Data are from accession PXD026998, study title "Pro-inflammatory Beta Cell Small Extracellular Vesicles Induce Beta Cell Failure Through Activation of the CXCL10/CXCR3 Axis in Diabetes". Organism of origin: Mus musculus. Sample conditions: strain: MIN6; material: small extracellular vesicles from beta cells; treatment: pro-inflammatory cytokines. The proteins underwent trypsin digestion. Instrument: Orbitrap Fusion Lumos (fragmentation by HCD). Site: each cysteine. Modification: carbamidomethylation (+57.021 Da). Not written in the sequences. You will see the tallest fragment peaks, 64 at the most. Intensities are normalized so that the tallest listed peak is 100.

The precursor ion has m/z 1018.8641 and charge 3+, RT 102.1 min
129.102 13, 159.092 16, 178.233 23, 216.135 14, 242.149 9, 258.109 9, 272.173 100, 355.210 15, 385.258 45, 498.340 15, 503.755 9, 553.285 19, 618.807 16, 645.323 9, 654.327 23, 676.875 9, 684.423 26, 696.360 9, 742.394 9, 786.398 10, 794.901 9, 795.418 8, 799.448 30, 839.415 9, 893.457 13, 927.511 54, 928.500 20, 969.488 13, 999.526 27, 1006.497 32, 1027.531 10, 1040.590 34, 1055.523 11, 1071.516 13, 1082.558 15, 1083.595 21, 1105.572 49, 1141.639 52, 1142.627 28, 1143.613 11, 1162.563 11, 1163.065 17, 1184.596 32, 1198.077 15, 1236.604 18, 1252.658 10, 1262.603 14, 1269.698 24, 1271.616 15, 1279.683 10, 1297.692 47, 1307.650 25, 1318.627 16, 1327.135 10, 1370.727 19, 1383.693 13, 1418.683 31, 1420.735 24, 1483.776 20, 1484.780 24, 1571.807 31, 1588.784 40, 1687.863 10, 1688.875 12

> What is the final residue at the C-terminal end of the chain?
That is arginine (R).

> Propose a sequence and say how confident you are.
SKPLEDQLCLLWSNTQTLQDWLLPR (almost certain)

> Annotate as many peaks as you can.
[(272.173, "y2"), (927.511, "y7"), (1141.639, "y9"), (1297.692, "b11"), (385.258, "y3"), (1040.590, "y8"), (1184.596, "b10"), (1571.807, "y13"), (799.448, "y6"), (684.423, "y5"), (1269.698, "y10"), (1484.780, "y12"), (1483.776, "b12"), (1370.727, "y11"), (159.092, "imm W"), (498.340, "y4"), (216.135, "b2"), (1071.516, "b9"), (1383.693, "b23-NH3++"), (893.457, "b15++"), (1055.523, "b18-H2O++"), (1279.683, "b11-H2O"), (786.398, "y13++"), (1252.658, "y10-NH3"), (1327.135, "b22-NH3++"), (242.149, "internal-QL"), (696.360, "internal-PLEDQL"), (742.394, "b12++"), (676.875, "y11-H2O++")]
Further peaks fit a co-eluting peptide: TDLRFQSSAVMALQEACEAYLVGLFEDTNLCAIHAK (4+), giving y3 355.210, b9 1006.497, y9 1027.531, b10 1105.572, b11 1236.604, y11 1271.616, b12 1307.650, y12 1418.683, b13 1420.735, y14 1588.784